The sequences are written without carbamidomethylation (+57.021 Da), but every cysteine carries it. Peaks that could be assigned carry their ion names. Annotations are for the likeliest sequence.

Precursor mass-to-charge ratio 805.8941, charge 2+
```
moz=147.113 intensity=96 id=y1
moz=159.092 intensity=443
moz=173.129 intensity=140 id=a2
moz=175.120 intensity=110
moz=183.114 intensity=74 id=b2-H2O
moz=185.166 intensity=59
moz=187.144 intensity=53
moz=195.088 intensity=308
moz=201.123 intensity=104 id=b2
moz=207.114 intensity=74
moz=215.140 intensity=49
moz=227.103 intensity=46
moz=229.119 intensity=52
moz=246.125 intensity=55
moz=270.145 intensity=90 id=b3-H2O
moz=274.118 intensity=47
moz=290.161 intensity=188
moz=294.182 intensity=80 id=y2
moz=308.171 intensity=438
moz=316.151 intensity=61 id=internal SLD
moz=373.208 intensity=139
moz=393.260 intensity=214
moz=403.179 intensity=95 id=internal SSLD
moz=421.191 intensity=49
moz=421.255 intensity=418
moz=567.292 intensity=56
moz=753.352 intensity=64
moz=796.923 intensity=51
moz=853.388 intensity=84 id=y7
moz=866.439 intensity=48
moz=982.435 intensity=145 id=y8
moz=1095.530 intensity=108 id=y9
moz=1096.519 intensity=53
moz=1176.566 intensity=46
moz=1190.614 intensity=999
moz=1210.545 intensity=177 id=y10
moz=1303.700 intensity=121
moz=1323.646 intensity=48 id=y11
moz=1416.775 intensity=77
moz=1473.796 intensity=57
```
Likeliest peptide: LSSLDLEEDSEVFK
Probability: 99%
Modified residues: none | Chemical formula: C70H111N15O28 | Theoretical neutral mass: 1609.7723 Da | Error: +0.8 ppm | Share of listed intensity explained: 23% | Backbone bonds with an ion: 8 of 13 | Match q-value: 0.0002 | Protein: PDZ and LIM domain protein 2 (Pdlim2, Q6AYD6) | Residues: 208-221 | Protein's organism: Rattus norvegicus | Measured neutral mass: 1609.774 Da | Order not shown by the fragments: L1-S2, E8-V12
Likely also present: HGLIPNLLGEGTYAR/2 at m/z 805.94, with y1 (175.120), b2 (195.088), b3 (308.171), b4 (421.255), y5 (567.292), y7 (753.352), y8 (866.439), y11 (1190.614), y12 (1303.700), y13 (1416.775)

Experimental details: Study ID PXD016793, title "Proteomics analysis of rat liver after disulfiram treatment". organism=Rattus norvegicus. Sample conditions: strain: Sprague-Dawley; material: liver; treatment: none (standard diet alone); dose: 0 mg/kg body weight; medium: standard diet; time: 12 weeks. The digest was prepared with trypsin. For these measurements the instrument was Q Exactive and fragmentation was done by HCD.